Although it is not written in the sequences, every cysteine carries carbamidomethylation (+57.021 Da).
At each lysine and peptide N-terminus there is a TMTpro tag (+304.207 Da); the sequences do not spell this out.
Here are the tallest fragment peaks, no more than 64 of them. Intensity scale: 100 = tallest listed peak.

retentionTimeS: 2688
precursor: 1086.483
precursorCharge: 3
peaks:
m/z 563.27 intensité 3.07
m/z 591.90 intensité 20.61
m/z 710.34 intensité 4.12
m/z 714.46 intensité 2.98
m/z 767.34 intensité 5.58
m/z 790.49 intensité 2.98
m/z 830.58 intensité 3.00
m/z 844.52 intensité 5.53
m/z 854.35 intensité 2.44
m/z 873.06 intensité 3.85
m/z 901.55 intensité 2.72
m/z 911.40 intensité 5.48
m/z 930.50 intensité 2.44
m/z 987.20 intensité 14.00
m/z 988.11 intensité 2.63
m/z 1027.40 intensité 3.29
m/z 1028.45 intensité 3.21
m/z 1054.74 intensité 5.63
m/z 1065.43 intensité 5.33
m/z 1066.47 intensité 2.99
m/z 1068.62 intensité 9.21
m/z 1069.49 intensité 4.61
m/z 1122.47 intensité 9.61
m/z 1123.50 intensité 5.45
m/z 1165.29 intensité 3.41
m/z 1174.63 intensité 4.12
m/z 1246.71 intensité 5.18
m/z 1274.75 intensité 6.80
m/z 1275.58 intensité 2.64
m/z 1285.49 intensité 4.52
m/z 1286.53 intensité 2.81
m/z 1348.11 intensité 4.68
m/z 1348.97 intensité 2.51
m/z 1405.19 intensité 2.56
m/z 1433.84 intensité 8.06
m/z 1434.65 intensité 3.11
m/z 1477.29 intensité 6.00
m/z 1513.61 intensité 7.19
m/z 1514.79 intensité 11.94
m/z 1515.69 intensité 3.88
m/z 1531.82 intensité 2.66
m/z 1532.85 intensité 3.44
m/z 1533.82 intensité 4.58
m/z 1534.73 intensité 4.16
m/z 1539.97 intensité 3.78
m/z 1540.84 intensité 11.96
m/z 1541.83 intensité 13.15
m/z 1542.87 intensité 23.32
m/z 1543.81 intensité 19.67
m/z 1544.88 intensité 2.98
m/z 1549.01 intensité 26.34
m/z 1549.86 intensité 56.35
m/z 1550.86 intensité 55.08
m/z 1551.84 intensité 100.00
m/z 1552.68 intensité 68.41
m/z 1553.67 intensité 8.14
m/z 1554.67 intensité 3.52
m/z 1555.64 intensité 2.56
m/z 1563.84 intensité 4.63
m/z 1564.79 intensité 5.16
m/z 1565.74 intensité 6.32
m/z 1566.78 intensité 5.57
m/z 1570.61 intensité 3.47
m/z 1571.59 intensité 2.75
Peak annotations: 854.35 = y10, 1065.43 = y13 +PGG, 1122.47 = y14 +G, 1285.49 = y15 +Y, 1570.61 = y19, 1348.11 = y30++, 1405.19 = y31++ +N, 1433.84 = y32++ +G, 563.27 = b3 +SGN, 591.90 = b9++, 901.55 = b16++, 987.20 = b18++ +GN, 1068.62 = b19++ +Y, 1066.47 = y13 M+1, 1123.50 = y14 M+1, 1286.53 = y15 M+1, 1571.59 = y19 M+1
Peptide call: SGNFGGSRN[+0.9840]MGGPYGGGNYGPGGSGGSGGYGGR
Confidence: good
Mods: deamidation on N9 | Formula: C129[13C]7H198N42[15N]2O48S | Intensity explained: 16% | Bond coverage: 10 of 32 | Neutral mass: 3256.427 Da

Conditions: Biological source: Homo sapiens. Conditions of this sample: material: retina (macular punch inferior to fovea); mixed in multiplex: post-mortem interval 12 h and 18 h, 7 donors; fraction: high pH fraction 22% acetonitrile. Protease for the digest: trypsin. Instrument and fragmentation method: Orbitrap Eclipse, CID. Fragment tolerance: 0.5 m/z.